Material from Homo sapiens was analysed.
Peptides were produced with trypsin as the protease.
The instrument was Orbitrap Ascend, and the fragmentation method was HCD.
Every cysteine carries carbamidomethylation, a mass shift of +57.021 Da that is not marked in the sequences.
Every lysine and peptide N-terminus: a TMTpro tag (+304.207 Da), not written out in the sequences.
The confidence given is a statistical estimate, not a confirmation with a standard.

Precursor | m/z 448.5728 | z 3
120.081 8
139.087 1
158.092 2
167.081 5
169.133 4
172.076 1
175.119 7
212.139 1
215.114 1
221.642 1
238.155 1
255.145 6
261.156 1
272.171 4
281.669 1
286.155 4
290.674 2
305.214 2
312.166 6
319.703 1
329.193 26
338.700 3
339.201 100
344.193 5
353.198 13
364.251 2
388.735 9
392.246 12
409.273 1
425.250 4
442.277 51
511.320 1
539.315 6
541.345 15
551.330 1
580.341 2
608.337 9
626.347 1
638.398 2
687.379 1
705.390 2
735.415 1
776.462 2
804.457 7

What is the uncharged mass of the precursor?
Neutral mass: 1342.697 Da; formula: (m/z − 1.00728) × 3.

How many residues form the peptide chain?
9 amino acid residues.

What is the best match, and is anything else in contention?
SFS(ph)PVLGPR
Conf.: high, 99%
Close rivals: nothing close

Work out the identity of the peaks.
- y4, 442.277
- y3, 329.193
- y5, 541.345
- b1, 392.246
- b3-H3PO4, 608.337
- immonium F, 120.081
- b5-H3PO4, 804.457
- y1, 175.119
- y2-NH3, 255.145
- y3-NH3, 312.166
- b2, 539.315
- y4-NH3, 425.250
- y2, 272.171
- tag ion, 305.214
- y6, 638.398
- b4-H3PO4, 705.390
- y1-NH3, 158.092
- a1, 364.251
- y4++, 221.642
- a2, 511.320
- y6++, 319.703

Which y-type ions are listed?
y1, y2, y3, y4, y5 and y6.

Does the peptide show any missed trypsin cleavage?
Count: 0.

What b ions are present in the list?
b1 and b2.

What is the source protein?
Palmitoyltransferase ZDHHC8 (ZDHHC8, Q9ULC8), residues 524 to 532.